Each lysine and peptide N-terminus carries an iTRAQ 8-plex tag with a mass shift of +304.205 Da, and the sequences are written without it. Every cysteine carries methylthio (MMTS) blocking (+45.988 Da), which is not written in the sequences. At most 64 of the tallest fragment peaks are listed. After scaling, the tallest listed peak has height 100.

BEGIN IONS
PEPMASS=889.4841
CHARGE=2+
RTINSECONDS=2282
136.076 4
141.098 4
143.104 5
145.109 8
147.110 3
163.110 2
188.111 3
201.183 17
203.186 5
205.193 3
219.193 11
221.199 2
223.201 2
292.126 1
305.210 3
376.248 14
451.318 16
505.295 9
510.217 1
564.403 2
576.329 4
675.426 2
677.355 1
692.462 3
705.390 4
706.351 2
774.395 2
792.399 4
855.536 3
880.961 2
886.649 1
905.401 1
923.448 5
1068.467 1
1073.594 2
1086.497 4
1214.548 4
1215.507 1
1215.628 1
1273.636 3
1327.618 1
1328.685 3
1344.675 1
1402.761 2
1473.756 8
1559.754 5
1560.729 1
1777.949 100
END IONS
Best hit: AEAESMYQIK
Posterior probability: 99%
Not ruled out: -
Mods: only the fixed ones | Chemical formula: C64[13C]14H128N18[15N]2O24S | Bond coverage: 9 of 9 | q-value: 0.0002 | Protein match: Keratin, type II cytoskeletal 8 (KRT8, P05787) | Residues: 276-285 | Observed mass: 1776.954 Da | Residues the ladder does not order: none
Peak identities: 451.318: y1; 564.403: y2; 692.462: y3; 855.536: y4; 1073.594: y6; 376.248: b1; 505.295: b2; 576.329: b3; 792.399: b5; 923.448: b6; 1086.497: b7; 1214.548: b8; 675.426: y3-NH3; 774.395: b5-H2O; 880.961: precursor-NH3++; 136.076: immonium Y; 305.210: tag ion

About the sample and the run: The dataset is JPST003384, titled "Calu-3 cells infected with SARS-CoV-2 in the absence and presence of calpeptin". The sample under study is from Homo sapiens. Experimental condition: strain: Calu-3; material: cells. Protein cleavage by trypsin. Instrument = TripleTOF 5600.